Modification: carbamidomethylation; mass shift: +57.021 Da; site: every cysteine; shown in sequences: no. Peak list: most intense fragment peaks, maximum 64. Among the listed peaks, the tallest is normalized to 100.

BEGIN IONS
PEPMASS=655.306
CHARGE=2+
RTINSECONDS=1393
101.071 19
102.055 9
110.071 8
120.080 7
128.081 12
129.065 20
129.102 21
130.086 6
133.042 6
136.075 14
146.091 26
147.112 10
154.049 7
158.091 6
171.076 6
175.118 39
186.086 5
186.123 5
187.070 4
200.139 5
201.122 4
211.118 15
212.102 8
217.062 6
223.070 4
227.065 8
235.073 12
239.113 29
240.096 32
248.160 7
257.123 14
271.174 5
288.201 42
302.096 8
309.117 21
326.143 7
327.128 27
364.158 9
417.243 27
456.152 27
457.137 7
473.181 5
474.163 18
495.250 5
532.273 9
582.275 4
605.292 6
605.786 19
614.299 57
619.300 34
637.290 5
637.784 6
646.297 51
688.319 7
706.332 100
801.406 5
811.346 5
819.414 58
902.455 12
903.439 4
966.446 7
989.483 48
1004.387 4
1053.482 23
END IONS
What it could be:
#1 QQSM[Oxidation]LSSDELR (0.99)
Molecular formula: C51H88N16O22S | Calculated mass: 1308.5980 Da | Taxon: Phaeodactylum tricornutum | Precursor neutral mass: 1308.597 Da | Order taken from the database: none
Peak annotations:
175.118: y1
288.201: y2
417.243: y3
532.273: y4
619.300: y5
706.332: y6
819.414: y7
966.446: y8
1053.482: y9
257.123: b2
158.091: y1-NH3
271.174: y2-NH3
688.319: y6-H2O
801.406: y7-H2O
902.455: y8-CH4SO
989.483: y9-CH4SO
239.113: b2-H2O
240.096: b2-NH3
326.143: b3-H2O
327.128: b3-NH3
473.181: b4-H2O
474.163: b4-NH3
1004.387: b9-H2O
101.071: a1
646.297: prec-H2O²⁺
201.122: int. LS
217.062: int. SM[Oxidation]-H2O
235.073: int. SM[Oxidation]
102.055: E immonium

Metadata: Derived from Phaeodactylum tricornutum. Experimental condition: material: cells. Digestion: trypsin. Acquired on Q Exactive Plus.